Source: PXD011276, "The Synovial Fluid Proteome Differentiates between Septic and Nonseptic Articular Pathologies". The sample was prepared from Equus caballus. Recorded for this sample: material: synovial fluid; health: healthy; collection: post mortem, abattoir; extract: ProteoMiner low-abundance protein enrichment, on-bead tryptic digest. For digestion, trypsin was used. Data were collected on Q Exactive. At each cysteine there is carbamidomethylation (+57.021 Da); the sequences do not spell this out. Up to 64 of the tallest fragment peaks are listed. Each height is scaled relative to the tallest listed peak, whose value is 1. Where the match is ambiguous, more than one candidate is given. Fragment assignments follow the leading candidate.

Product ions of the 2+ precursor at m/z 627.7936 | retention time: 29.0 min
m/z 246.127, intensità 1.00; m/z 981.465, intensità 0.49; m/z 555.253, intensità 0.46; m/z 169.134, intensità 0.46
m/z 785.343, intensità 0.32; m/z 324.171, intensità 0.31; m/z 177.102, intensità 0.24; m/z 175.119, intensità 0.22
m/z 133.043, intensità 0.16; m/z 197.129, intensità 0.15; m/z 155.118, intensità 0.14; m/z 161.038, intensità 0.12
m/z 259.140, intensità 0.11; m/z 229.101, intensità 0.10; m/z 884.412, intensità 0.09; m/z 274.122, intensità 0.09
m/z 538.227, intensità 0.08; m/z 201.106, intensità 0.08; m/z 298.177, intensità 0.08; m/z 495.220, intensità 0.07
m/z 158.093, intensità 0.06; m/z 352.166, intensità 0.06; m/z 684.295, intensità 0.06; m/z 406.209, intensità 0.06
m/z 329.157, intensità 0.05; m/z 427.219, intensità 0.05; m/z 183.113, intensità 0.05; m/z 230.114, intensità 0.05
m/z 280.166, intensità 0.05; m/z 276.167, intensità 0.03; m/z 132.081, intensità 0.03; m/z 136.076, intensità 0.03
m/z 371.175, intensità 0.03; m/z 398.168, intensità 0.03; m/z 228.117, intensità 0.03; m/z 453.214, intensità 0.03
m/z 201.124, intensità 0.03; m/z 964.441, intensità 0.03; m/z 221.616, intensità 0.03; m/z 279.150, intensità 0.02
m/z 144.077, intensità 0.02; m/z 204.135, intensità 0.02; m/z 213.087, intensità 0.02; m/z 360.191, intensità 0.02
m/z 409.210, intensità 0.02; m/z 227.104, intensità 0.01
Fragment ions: 175.119 y1 | 329.157 y3 | 555.253 y5 | 684.295 y6 | 785.343 y7 | 884.412 y8 | 981.465 y9 | 274.122 b2 | 371.175 b3 | 158.093 y1-NH3 | 538.227 y5-NH3 | 964.441 y9-NH3 | 133.043 a1 | 246.127 a2 | 169.134 int(PV-CO) | 183.113 int(VT-H2O) | 197.129 int(PV) | 201.124 int(VT) | 227.104 int(EP) | 280.166 int(PVT-H2O) | 298.177 int(PVT) | 427.219 int(PVTE)
Proposed peptide: CLPVTEPEN(-nh3)GR
How sure: 70%
Close rivals: none
Neutral mass: 1253.573 Da